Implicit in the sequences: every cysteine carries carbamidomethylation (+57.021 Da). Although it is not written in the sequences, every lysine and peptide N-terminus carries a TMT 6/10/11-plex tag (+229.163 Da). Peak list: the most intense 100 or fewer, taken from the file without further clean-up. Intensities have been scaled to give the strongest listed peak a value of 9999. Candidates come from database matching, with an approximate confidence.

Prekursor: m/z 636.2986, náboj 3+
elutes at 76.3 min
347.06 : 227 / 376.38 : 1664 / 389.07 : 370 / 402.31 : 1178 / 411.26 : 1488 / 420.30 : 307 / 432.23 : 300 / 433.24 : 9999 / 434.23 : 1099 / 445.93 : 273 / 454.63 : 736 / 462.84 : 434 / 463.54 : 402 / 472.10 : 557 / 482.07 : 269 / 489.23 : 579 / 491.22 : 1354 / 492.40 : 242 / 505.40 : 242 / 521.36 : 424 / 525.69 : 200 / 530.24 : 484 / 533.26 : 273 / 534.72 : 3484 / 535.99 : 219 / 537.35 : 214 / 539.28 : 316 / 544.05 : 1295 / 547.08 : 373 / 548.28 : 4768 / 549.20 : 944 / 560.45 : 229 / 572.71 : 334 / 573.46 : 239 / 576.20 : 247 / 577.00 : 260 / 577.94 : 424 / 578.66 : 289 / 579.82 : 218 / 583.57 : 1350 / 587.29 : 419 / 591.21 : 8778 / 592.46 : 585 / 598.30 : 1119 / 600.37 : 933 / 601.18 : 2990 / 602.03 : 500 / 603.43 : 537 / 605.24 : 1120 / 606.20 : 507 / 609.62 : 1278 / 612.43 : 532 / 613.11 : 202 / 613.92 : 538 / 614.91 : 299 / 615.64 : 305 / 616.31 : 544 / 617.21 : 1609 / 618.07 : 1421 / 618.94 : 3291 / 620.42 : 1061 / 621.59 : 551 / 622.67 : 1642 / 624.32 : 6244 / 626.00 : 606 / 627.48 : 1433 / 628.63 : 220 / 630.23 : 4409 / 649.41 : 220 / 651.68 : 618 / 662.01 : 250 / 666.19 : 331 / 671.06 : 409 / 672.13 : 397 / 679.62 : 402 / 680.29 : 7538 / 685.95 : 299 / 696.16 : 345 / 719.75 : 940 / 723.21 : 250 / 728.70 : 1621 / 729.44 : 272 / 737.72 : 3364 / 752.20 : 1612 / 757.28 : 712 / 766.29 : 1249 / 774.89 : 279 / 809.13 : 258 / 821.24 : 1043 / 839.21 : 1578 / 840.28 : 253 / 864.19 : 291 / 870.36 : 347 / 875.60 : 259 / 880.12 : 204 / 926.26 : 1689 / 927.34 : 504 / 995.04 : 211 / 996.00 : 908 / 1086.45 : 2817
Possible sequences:
1. CTNFSSCWSDGK [99%]
PTMs: only the fixed ones
Molecular formula: C75[13C]8H125N19[15N]2O26S2
Calculated mass: 1905.8755 Da
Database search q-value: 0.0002
Protein's organism: Mus musculus
Precursor neutral mass: 1905.874 Da
Residues the ladder does not order: C1-N3, W8-S9
Ion assignments:
* 376.38 = y1
* 433.24 = y2
* 548.28 = y3
* 534.72 = y7^2
* 605.24 = b3
* 752.20 = b4
* 839.21 = b5
* 926.26 = b6
* 1086.45 = b7
* 544.05 = b7^2
* 680.29 = b9^2
* 737.72 = b10^2
* 766.29 = b11^2
* 617.21 = y4-18
* 491.22 = b2 or y6^2
* 821.24 = y5 or b5-18
* 630.23 = precursor-18^3
* 434.23 = y2+i
* 549.20 = y3+i
* 606.20 = b3+i
* 840.28 = b5+i
* 927.34 = b6+i

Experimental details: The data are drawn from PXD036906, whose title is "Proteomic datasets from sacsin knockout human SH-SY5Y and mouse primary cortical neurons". Sample origin: Mus musculus. Cleavage enzyme: trypsin. Fragmentation by CID. Fragment tolerance: 0.5 m/z.